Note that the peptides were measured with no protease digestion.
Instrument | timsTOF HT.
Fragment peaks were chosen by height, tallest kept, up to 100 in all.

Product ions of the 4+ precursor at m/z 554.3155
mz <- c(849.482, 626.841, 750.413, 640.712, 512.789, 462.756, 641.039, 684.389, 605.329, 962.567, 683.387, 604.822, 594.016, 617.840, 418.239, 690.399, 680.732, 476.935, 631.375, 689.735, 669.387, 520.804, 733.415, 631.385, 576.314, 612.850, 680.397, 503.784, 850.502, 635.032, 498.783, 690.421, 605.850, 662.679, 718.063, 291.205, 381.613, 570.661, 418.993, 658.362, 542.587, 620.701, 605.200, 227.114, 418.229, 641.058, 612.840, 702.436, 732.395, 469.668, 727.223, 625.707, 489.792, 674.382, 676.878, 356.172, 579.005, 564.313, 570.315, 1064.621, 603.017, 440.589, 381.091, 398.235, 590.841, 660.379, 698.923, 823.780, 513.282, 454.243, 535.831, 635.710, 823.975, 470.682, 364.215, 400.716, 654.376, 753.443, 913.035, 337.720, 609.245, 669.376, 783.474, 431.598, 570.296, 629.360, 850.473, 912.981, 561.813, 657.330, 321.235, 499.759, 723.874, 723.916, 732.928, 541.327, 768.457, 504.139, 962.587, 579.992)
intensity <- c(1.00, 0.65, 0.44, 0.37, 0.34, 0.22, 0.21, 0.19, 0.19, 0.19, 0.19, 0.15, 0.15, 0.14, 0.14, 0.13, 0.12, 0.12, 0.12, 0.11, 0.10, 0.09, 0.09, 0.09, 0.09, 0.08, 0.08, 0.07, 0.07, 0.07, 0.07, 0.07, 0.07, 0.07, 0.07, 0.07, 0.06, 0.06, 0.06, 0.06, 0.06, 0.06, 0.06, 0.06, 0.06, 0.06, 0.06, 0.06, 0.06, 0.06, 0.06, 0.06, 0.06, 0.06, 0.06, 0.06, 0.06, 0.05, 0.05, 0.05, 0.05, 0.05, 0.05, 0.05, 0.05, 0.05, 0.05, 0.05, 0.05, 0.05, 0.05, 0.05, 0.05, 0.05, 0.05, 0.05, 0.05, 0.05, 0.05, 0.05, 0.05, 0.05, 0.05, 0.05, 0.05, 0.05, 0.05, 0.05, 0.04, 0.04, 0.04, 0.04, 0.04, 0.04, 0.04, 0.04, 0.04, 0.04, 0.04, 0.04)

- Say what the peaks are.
  750.413 (y(6)) | 849.482 (y(7) +V) | 962.567 (y(8) +L) | 823.975 (y(14)++) | 398.235 (b(7)++) | 462.756 (b(8)++ +E) | 576.314 (b(10)++ +VQ) | 626.841 (b(11)++ +T) | 418.229 (b(11)+++) | 683.387 (b(12)++ +L) | 732.928 (b(13)++ +V) | 603.017 (b(16)+++ +SRV) | 640.712 (b(17)+++ +L) | 689.735 (b(18)+++ +F) | 732.395 (y(6)-H2O) | 227.114 (b(2)-NH3) | 454.243 (b(8)-NH3++) | 503.784 (b(9)-NH3++) | 617.840 (b(11)-H2O++) | 674.382 (b(12)-H2O++) | 723.916 (b(13)-H2O++)

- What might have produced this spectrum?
  SRPNLRAEVQTLVSRVLFE
Posterior probability: 0.99

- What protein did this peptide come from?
  Choline dehydrogenase, mitochondrial (Chdh, Q8BJ64), residues 252 to 270.

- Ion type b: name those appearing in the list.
  b7, b8, b10, b11, b12, b13, b16, b17 and b18.